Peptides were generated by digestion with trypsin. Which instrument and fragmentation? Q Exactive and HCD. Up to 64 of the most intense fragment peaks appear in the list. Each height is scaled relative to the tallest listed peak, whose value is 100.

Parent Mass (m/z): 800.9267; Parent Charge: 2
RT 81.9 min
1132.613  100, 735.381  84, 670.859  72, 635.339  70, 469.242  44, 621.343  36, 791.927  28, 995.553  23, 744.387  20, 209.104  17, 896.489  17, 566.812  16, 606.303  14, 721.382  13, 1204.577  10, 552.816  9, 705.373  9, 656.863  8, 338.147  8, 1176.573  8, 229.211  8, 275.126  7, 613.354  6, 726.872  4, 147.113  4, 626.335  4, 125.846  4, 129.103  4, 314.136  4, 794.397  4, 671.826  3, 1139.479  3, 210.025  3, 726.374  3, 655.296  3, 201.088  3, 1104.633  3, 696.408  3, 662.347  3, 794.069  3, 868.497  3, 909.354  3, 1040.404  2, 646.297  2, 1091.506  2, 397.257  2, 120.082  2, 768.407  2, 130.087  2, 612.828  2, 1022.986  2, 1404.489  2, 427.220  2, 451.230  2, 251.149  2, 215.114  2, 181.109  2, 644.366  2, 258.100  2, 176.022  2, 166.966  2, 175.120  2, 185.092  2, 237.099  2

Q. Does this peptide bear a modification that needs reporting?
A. None to report.

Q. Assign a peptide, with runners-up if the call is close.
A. PSELLRAEVHHAEL
Certainty: 0.99
Close rivals: none close

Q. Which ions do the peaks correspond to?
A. 181.11: int(HA-CO) | 185.09: b2 | 201.09: int(AE) | 209.10: int(HA) | 275.13: int(HH) | 314.14: b3 | 338.15: int(HAE) | 427.22: b4 | 451.23: y4-H2O | 469.24: y4 | 566.81: b10 2+ | 606.30: y5 | 626.34: b11-H2O 2+ | 635.34: b11 2+ | 644.37: y11 2+ | 662.35: b12-NH3 2+ | 670.86: b12 2+ | 696.41: b6 | 705.37: y6 | 726.37: b13-H2O 2+ | 726.87: b13-NH3 2+ | 735.38: b13 2+ | 791.93: precursor-H2O 2+ | 868.50: a8 | 896.49: b8 | 995.55: b9 | 1132.61: b10

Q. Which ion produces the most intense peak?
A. m/z 1132.613 corresponds to b10, i.e. the first 10 residues (PSELLRAEVH), charge 1+.

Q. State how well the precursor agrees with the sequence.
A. Theory gives m/z 800.9257; the error is then +1.2 ppm.